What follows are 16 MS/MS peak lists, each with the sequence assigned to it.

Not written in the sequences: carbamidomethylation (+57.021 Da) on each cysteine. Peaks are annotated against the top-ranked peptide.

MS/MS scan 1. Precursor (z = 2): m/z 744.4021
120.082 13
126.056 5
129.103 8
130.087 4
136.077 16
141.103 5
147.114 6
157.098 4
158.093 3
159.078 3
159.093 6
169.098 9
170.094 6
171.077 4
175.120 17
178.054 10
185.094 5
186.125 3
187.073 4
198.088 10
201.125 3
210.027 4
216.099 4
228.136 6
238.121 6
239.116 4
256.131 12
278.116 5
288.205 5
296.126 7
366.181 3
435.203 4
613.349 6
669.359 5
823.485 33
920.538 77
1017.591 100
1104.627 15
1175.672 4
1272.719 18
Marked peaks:
- 175.120: y(1) +R
- 613.349: y(7)
- 823.485: y(9) +PL
- 920.538: y(10) +P
- 1017.591: y(11) +P
- 1104.627: y(12) +S
- 1175.672: y(13) +A
- 1272.719: y(14) +P
- 216.099: b(2) +QS
- 158.093: y(1)-NH3
- 198.088: b(2)-H2O
- 296.126: b(3)-NH3
- 366.181: b(4)-H2O
- 141.103: internal-PA-CO
- 157.098: internal-SP-CO
- 159.078: internal-AS
- 169.098: internal-PA
- 185.094: internal-SP
- 228.136: internal-LGG
- 238.121: internal-SPA-H2O
- 256.131: internal-SPA
Possible sequences:
* QSPASPPPLGGGAPVR (99%)
Share of listed intensity explained: 75%; Order not shown by the fragments: Q1-S2, P8-L9, G10-V15

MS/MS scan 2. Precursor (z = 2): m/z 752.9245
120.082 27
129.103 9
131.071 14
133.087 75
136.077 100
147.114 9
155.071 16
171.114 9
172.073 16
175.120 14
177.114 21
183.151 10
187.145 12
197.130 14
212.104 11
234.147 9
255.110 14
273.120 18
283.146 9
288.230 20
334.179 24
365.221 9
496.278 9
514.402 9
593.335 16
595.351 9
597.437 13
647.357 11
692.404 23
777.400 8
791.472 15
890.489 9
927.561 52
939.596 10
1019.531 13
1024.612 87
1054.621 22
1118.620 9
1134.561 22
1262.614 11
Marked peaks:
- 147.114: y(1) +K
- 234.147: y(2) +S
- 927.561: y(9)
- 1024.612: y(10) +P
- 171.114: b(2) +IG
- 334.179: b(3) +Y
- 129.103: y(1)-H2O
- 365.221: internal-PPGI
- 496.278: internal-PGIVE
- 593.335: internal-PPGIVE
- 595.351: internal-PGIVEV
- 120.082: imm(F)
- 136.077: imm(Y)
Possible sequences:
* IGYFPPGIVEVVSK (90%)
Share of listed intensity explained: 46%; Order not shown by the fragments: I1-G2, P6-V12

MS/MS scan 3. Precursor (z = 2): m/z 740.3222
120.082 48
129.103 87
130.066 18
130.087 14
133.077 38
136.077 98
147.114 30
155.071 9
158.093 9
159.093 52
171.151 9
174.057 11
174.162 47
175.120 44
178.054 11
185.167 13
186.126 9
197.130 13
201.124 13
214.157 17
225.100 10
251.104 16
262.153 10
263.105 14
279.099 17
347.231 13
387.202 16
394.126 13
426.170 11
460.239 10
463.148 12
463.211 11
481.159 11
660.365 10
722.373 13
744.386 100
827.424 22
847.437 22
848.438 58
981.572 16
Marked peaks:
- 175.120: y(1) +R
- 463.211: y(4) +AGC
- 744.386: y(7) +PAI
- 263.105: b(2) +FD
- 426.170: b(3) +Y
- 158.093: y(1)-NH3
- 827.424: y(8)-CH4SO
- 120.082: imm(F)
- 136.077: imm(Y)
Possible sequences:
* FDYYM(+15.99)PAIAGCR (90%)
Share of listed intensity explained: 36%; Order not shown by the fragments: F1-D2, Y4-M5, P6-I8, A9-C11

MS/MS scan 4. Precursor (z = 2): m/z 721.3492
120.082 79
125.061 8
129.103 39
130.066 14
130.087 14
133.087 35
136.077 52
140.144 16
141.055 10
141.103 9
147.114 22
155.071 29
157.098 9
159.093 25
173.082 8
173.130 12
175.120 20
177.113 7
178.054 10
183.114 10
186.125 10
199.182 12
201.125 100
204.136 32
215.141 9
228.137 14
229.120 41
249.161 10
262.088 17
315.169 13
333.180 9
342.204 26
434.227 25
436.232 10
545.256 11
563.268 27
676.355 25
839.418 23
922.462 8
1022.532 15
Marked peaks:
- 147.114: y(1) +K
- 204.136: y(2) +G
- 333.180: y(3) +E
- 434.227: y(4) +T
- 563.268: y(5) +E
- 676.355: y(6) +I
- 839.418: y(7) +Y
- 229.120: b(2) +DL
- 342.204: b(3) +L
- 129.103: y(1)-H2O
- 130.087: y(1)-NH3
- 186.125: y(2)-H2O
- 315.169: y(3)-H2O
- 545.256: y(5)-H2O
- 922.462: y(8)-CH4SO
- 201.125: a(2)
- 228.137: internal-LN
- 262.088: internal-NM(+15.99)
- 136.077: imm(Y)
Possible sequences:
* DLLNM(+15.99)YIETEGK (99%)
Share of listed intensity explained: 59%; Order not shown by the fragments: D1-L2, N4-M5

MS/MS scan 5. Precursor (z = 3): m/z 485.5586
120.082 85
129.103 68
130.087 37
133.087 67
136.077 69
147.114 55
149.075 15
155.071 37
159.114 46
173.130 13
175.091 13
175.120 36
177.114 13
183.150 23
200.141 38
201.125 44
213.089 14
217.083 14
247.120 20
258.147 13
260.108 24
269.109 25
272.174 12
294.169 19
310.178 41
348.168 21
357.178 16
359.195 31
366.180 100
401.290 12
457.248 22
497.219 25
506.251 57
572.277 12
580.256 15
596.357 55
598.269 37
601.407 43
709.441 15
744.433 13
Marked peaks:
- 147.114: y(1) +K
- 310.178: y(2) +Y
- 457.248: y(3) +F
- 572.277: y(4) +D
- 366.180: b(3) +DIH
- 497.219: b(4) +M
- 598.269: b(5) +T
- 348.168: b(6)²⁺ +P
- 129.103: y(1)-H2O
- 130.087: y(1)-NH3
- 580.256: b(5)-H2O
- 201.125: a(2)
- 217.083: internal-TD
- 269.109: internal-HM
- 120.082: imm(F)
- 136.077: imm(Y)
Possible sequences:
* DIHMTPSTDFYK (99%)
Share of listed intensity explained: 51%; Order not shown by the fragments: D1-H3, S7-T8

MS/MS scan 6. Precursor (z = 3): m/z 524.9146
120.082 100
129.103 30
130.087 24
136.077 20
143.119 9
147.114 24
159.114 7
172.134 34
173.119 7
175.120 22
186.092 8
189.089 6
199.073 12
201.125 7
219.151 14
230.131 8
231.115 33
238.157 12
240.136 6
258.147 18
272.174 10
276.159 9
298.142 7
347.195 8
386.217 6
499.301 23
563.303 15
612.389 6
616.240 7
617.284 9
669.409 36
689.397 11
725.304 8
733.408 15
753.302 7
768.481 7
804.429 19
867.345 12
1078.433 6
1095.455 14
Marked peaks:
- 147.114: y(1) +K
- 276.159: y(2) +E
- 347.195: y(3) +A
- 129.103: y(1)-H2O
- 130.087: y(1)-NH3
- 258.147: y(2)-H2O
- 616.240: b(5)-H2O
- 753.302: b(6)-H2O
- 867.345: b(7)-H2O
- 1095.455: b(9)-H2O
- 120.082: imm(F)
Possible sequences:
* QFDQDHNLDLAEK (90%)
Share of listed intensity explained: 40%; Order not shown by the fragments: Q1-L10

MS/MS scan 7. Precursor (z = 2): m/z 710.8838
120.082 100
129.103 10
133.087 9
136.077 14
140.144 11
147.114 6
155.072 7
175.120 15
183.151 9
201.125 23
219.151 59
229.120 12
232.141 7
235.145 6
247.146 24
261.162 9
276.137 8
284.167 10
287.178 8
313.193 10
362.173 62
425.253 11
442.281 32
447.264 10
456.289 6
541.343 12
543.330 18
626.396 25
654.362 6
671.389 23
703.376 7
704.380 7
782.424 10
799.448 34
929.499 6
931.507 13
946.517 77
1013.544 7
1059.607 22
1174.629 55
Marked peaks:
- 175.120: y(1) +R
- 232.141: y(2) +G
- 442.281: y(4) +PL
- 543.330: y(5) +T
- 671.389: y(6) +Q
- 799.448: y(7) +Q
- 946.517: y(8) +F
- 1059.607: y(9) +I
- 1174.629: y(10) +D
- 247.146: b(2) +FV
- 362.173: b(3) +D
- 425.253: y(4)-NH3
- 654.362: y(6)-NH3
- 782.424: y(7)-NH3
- 929.499: y(8)-NH3
- 219.151: a(2)
- 201.125: internal-DI-CO
- 229.120: internal-DI
- 261.162: internal-IF
- 276.137: internal-FQ
- 120.082: imm(F)
Possible sequences:
* FVDIFQQTPLGR (99%)
Share of listed intensity explained: 76%; Order not shown by the fragments: F1-V2, P9-L10

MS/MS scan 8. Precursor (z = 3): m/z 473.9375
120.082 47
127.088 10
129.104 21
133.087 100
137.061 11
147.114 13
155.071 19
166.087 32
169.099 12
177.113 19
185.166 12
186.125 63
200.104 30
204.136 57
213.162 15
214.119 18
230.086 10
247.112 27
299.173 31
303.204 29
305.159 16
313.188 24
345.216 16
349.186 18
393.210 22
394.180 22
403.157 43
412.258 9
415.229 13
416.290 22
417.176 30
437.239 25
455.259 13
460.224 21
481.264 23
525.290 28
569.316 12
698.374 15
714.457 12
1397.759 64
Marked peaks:
- 147.114: y(1) +K
- 204.136: y(2) +G
- 303.204: y(3) +V
- 416.290: y(4) +L
- 714.457: y(7) +AQV
- 214.119: b(2) +NV
- 313.188: b(3) +V
- 460.224: b(4) +M(+15.99)
- 129.104: y(1)-H2O
- 186.125: a(2)
- 299.173: internal-VAQ
- 394.180: internal-VM(+15.99)F
- 412.258: internal-AQVL
- 120.082: imm(F)
Possible sequences:
* NVVM(+15.99)FVAQVLVGK (99%)
Share of listed intensity explained: 38%; Order not shown by the fragments: N1-V2, F5-V6, A7-V9

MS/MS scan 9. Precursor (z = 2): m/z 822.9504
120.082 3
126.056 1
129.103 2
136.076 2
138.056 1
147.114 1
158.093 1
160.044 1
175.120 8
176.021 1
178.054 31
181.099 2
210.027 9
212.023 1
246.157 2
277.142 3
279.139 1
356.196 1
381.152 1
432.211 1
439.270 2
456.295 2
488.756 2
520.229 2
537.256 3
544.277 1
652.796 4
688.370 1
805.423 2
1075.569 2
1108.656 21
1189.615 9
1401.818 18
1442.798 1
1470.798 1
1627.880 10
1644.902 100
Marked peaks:
- 175.120: y(1) +R
- 246.157: y(2) +A
- 456.295: y(4) +PL
- 1108.656: y(11)
- 1401.818: y(13) +HR
- 381.152: b(3) +NEH
- 537.256: b(4) +R
- 432.211: b(8)²⁺
- 488.756: b(9)²⁺ +L
- 1075.569: b(10) +V
- 1189.615: b(11) +N
- 1470.798: b(14) +PLA
- 158.093: y(1)-NH3
- 439.270: y(4)-NH3
- 520.229: b(4)-NH3
- 1442.798: a(14)
- 1644.902: precursor
Possible sequences:
* NEHRPASALVNPLAR (99%)
Share of listed intensity explained: 69%; Order not shown by the fragments: N1-E2, P5-A8, P12-L13

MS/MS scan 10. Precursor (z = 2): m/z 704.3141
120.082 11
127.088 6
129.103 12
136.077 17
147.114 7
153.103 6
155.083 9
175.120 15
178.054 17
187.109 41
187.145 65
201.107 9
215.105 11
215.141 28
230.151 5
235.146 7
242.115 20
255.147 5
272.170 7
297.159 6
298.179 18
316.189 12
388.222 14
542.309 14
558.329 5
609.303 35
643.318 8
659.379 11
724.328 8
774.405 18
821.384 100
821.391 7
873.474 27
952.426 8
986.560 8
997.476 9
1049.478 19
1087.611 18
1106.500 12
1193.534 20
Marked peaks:
- 175.120: y(1) +R
- 272.170: y(2) +P
- 609.303: y(5) +SYS
- 724.328: y(6) +D
- 821.384: y(7) +P
- 952.426: y(8) +M
- 1049.478: y(9) +P
- 1106.500: y(10) +G
- 1193.534: y(11) +S
- 215.105: b(2) +DV
- 255.147: y(2)-NH3
- 187.109: a(2)
- 127.088: internal-GP-CO
- 155.083: internal-GP
- 242.115: internal-SGP
- 136.077: imm(Y)
Possible sequences:
* DVSGPMPDSYSPR (99%)
Share of listed intensity explained: 49%; Order not shown by the fragments: D1-V2, S9-S11

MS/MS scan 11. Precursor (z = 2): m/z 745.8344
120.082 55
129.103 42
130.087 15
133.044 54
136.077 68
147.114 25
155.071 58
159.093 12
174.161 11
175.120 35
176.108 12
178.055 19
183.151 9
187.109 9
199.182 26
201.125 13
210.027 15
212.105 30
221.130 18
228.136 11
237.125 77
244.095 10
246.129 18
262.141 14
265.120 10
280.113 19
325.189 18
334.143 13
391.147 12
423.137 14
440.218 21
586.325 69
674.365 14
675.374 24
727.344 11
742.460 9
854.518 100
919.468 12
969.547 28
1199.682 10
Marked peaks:
- 147.114: y(1) +K
- 262.141: y(2) +D
- 586.325: y(5) +PNI
- 919.468: y(8) +DAF
- 265.120: b(2) +TY
- 129.103: y(1)-H2O
- 130.087: y(1)-NH3
- 237.125: a(2)
- 325.189: internal-PNI
- 334.143: internal-FDA
- 423.137: internal-CFD
- 440.218: internal-PNID
- 120.082: imm(F)
- 133.044: imm(C(cam))
- 136.077: imm(Y)
Possible sequences:
* TYCFDAFPNIDK (90%)
Share of listed intensity explained: 49%; Order not shown by the fragments: T1-Y2, C3-F4, D5-F7, P8-I10

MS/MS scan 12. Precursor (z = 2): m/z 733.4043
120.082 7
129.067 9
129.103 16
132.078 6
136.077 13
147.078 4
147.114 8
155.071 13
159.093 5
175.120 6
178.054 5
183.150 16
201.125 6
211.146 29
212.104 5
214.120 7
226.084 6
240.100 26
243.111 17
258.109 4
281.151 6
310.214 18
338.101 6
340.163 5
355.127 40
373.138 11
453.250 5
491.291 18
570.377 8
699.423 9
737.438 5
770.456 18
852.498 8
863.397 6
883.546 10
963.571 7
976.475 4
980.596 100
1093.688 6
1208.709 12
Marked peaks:
- 147.114: y(1) +K
- 570.377: y(5)
- 699.423: y(6) +E
- 770.456: y(7) +A
- 883.546: y(8) +L
- 980.596: y(9) +P
- 1093.688: y(10) +L
- 1208.709: y(11) +D
- 258.109: b(2) +EQ
- 373.138: b(3) +D
- 129.103: y(1)-H2O
- 963.571: y(9)-NH3
- 240.100: b(2)-H2O
- 355.127: b(3)-H2O
- 183.150: internal-LP-CO
- 211.146: internal-LP
Possible sequences:
* EQDLPLAEAVRPK (99%)
Share of listed intensity explained: 63%; Order not shown by the fragments: E1-Q2, A9-P12

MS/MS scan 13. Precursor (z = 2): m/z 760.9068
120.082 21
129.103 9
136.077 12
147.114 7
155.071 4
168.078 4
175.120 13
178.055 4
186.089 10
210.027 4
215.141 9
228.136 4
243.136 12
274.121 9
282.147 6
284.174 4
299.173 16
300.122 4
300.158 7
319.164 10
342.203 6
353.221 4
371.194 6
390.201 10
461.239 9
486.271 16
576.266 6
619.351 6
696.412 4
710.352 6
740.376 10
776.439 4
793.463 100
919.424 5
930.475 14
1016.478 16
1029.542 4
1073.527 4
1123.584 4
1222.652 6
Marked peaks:
- 175.120: y(1) +R
- 486.271: y(4) +PVD
- 696.412: y(6) +PI
- 793.463: y(7) +P
- 1123.584: y(10) +QSD
- 1222.652: y(11) +V
- 186.089: b(2) +QG
- 299.173: b(3) +I
- 776.439: y(7)-NH3
- 168.078: b(2)-H2O
- 282.147: b(3)-NH3
- 710.352: b(7)-H2O
- 228.136: internal-VQ
- 300.122: internal-SDP
- 619.351: internal-PPIPVD
Possible sequences:
* QGIVQSDPPIPVDR (99%)
Share of listed intensity explained: 50%; Order not shown by the fragments: Q1-G2, Q5-D7, P9-I10, P11-D13

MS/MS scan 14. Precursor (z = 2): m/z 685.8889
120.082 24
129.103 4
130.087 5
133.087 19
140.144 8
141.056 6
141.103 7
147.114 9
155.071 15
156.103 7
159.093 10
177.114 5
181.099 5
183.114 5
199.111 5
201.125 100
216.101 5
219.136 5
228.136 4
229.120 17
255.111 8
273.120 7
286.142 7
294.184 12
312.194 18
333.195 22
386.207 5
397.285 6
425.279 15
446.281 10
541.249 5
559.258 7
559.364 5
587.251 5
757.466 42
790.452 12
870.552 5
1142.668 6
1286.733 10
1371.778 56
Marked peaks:
- 147.114: y(1) +K
- 333.195: y(2) +W
- 446.281: y(3) +L
- 559.364: y(4) +L
- 757.466: y(6) +PT
- 870.552: y(7) +L
- 1142.668: y(10) +GTN
- 229.120: b(2) +DI
- 286.142: b(3) +G
- 129.103: y(1)-H2O
- 130.087: y(1)-NH3
- 201.125: a(2)
- 181.099: internal-PT-H2O
- 199.111: internal-PT
- 216.101: internal-TN
- 228.136: internal-NL
- 255.111: internal-GTN-H2O
- 273.120: internal-GTN
- 294.184: internal-LPT-H2O
- 312.194: internal-LPT
- 386.207: internal-IGTN
- 425.279: internal-LPTL
- 159.093: imm(W)
Possible sequences:
* DIGTNLPTLLWK (99%)
Share of listed intensity explained: 62%; Order not shown by the fragments: D1-I2, T4-N5, P7-T8

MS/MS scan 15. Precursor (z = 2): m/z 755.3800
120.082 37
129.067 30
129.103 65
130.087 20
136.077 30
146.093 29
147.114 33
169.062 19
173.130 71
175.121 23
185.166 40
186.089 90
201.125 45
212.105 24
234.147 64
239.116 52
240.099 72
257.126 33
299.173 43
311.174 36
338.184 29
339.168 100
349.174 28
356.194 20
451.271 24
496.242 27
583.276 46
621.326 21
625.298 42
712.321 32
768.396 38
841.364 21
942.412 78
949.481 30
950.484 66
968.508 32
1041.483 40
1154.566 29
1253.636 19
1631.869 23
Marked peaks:
- 147.114: y(1) +K
- 234.147: y(2) +S
- 349.174: y(3) +D
- 496.242: y(4) +F
- 583.276: y(5) +S
- 712.321: y(6) +E
- 841.364: y(7) +E
- 942.412: y(8) +T
- 1041.483: y(9) +V
- 1154.566: y(10) +L
- 1253.636: y(11) +V
- 257.126: b(2) +QQ
- 356.194: b(3) +V
- 129.103: y(1)-H2O
- 130.087: y(1)-NH3
- 239.116: b(2)-H2O
- 240.099: b(2)-NH3
- 338.184: b(3)-H2O
- 339.168: b(3)-NH3
- 451.271: b(4)-H2O
- 173.130: internal-VT-CO
- 201.125: internal-VT
- 120.082: imm(F)
Possible sequences:
* QQVLVTEESFDSK (90%)
Share of listed intensity explained: 62%; Order not shown by the fragments: none

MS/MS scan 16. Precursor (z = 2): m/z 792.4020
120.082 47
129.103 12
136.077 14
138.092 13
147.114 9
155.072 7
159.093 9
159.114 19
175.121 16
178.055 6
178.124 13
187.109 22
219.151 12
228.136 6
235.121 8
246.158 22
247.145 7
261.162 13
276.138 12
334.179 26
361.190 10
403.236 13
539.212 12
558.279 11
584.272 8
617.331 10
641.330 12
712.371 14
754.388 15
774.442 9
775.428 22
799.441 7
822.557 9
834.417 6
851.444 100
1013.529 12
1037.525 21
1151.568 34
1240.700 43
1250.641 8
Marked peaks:
- 175.121: y(1) +R
- 246.158: y(2) +A
- 617.331: y(5) +LEE
- 754.388: y(6) +H
- 851.444: y(7) +P
- 1037.525: y(8) +W
- 1151.568: y(9) +N
- 1250.641: y(10) +V
- 187.109: b(2) +SV
- 334.179: b(3) +F
- 834.417: y(7)-NH3
- 159.114: a(2)
- 219.151: internal-VF-CO
- 235.121: internal-PH
- 247.145: internal-VF
- 361.190: internal-FVN
- 120.082: imm(F)
- 159.093: imm(W)
Possible sequences:
* SVFVNWPHLEEAR (99%)
Share of listed intensity explained: 59%; Order not shown by the fragments: S1-V2, L9-E11

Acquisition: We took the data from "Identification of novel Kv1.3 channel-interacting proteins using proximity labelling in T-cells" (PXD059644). organism=Homo sapiens. Proteolysis was carried out with trypsin. Source instrument: Q Exactive. These are deconvoluted peaks, so an ion of higher charge, the precursor included, can appear at its 1+ m/z.